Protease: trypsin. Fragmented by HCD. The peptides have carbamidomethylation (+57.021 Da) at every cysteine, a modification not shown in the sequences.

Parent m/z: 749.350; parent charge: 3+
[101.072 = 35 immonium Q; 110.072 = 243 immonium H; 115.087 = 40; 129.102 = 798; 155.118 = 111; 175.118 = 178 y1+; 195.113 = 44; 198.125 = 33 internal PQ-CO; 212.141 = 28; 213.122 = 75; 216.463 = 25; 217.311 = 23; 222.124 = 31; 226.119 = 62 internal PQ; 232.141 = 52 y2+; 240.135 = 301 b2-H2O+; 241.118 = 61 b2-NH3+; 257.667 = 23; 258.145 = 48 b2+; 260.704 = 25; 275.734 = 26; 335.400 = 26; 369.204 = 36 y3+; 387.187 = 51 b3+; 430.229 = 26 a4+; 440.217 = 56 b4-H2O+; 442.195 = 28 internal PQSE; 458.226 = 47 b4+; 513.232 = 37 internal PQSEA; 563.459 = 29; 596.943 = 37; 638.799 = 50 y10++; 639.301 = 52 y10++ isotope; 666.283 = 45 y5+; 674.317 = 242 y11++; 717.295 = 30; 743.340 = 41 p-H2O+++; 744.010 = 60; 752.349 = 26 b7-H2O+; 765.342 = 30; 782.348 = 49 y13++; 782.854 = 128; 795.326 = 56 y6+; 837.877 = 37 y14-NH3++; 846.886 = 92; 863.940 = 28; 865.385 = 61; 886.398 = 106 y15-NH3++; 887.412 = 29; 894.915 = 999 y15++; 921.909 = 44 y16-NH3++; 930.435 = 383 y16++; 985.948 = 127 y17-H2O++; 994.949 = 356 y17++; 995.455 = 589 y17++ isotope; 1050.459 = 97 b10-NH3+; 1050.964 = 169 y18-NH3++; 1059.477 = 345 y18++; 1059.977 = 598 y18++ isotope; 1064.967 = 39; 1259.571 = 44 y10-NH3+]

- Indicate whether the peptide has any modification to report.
  No, nothing to report.

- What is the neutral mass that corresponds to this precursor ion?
  The calculation (m/z − 1.00728) × 3 returns 2245.028 Da.

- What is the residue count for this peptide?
  Peptide length = 19 residues.

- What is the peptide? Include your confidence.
  KEEAPQSEAPRVEECHHGR
Conf.: 99%

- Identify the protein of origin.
  Protein ITPRID2 (ITPRID2, P28290), residues 809 to 827.